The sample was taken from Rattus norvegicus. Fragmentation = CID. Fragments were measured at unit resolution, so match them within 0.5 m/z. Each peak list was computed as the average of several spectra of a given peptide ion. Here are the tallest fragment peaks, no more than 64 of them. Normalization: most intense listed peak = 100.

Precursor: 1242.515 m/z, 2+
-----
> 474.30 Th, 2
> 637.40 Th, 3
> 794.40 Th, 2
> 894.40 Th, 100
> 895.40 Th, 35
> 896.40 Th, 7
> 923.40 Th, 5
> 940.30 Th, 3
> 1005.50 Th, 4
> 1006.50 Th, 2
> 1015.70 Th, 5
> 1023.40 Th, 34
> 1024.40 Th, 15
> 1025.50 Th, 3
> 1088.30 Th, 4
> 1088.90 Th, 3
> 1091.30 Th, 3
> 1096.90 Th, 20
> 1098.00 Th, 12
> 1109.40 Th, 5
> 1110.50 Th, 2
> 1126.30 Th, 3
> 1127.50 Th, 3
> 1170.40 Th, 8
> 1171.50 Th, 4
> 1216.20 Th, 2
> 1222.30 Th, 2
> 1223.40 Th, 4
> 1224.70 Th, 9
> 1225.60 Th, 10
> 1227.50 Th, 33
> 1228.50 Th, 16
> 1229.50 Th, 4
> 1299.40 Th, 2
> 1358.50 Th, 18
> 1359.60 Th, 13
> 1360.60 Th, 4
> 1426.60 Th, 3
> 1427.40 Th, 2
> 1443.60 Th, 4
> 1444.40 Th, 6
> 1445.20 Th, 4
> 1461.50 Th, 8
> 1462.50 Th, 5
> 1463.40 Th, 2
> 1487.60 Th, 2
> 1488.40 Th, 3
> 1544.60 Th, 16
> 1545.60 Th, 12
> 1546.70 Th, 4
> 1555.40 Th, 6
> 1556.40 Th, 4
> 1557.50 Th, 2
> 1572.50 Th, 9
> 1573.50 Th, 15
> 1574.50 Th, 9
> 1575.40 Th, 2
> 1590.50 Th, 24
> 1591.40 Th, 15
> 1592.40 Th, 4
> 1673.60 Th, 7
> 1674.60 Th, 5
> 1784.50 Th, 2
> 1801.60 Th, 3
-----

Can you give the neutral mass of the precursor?
By the relation M = (m/z − 1.00728) × 2, M is 2483.015 Da.

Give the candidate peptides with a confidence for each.
- YQYGGNQEGEMGFEPC[Carbamidomethyl]YAEVR 0.99

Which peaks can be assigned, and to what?
y4 474.30
y5 637.40
y7 894.40
y7 isotope 895.40
b8-NH3 923.40
b8 940.30
y8 1023.40
y8 isotope 1024.40
y19++ 1096.90
b10-NH3 1109.40
b10-NH3 isotope 1110.50
b10 1126.30
b10 isotope 1127.50
y9 1170.40
y9 isotope 1171.50
y10 1227.50
y10 isotope 1228.50
y11 1358.50
y11 isotope 1359.60
b13-H2O 1443.60
b13-NH3 1444.40
b13 1461.50
b13 isotope 1462.50
y12 1487.60
y13 1544.60
y13 isotope 1545.60
b14-H2O 1572.50
b14-NH3 1573.50
b14-NH3 isotope 1574.50
b14 1590.50
b14 isotope 1591.40
y14 1673.60
y14 isotope 1674.60
y15 1801.60

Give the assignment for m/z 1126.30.
For m/z 1126.30, the assignment is b10: the first 10 residues (YQYGGNQEGE), charge 1+.